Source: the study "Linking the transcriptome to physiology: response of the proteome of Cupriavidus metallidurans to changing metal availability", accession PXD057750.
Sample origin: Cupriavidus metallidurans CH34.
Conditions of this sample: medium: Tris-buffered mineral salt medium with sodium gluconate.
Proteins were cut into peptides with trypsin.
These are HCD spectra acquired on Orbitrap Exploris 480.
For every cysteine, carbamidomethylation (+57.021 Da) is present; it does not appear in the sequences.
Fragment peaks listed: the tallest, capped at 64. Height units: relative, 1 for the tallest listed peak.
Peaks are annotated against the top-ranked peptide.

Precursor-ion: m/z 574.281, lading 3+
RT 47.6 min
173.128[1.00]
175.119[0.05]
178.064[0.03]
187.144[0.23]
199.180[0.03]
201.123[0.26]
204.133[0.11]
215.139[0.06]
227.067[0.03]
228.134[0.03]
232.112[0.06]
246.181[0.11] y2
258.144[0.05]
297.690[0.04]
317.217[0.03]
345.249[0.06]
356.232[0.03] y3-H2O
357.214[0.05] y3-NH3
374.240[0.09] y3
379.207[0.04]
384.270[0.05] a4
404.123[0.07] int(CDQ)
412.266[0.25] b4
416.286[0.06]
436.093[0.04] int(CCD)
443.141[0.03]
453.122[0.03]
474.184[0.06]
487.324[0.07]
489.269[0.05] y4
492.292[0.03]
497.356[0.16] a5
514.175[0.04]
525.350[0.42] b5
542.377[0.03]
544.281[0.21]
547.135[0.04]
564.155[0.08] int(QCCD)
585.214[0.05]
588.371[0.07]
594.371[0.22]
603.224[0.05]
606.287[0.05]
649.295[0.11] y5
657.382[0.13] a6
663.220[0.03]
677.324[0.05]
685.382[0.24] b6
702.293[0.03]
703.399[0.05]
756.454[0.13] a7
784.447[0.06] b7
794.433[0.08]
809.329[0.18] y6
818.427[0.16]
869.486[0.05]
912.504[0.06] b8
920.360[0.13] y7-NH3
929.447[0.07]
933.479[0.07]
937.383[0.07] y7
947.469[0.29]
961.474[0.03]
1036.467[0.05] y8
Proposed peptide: RLAAICVQCCDQVK, probability 0.99
Bonds covered: 9 of 13; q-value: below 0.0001; Neutral mass: 1719.821 Da; Order not fixed by the main ion series: R1-A4, V13-K14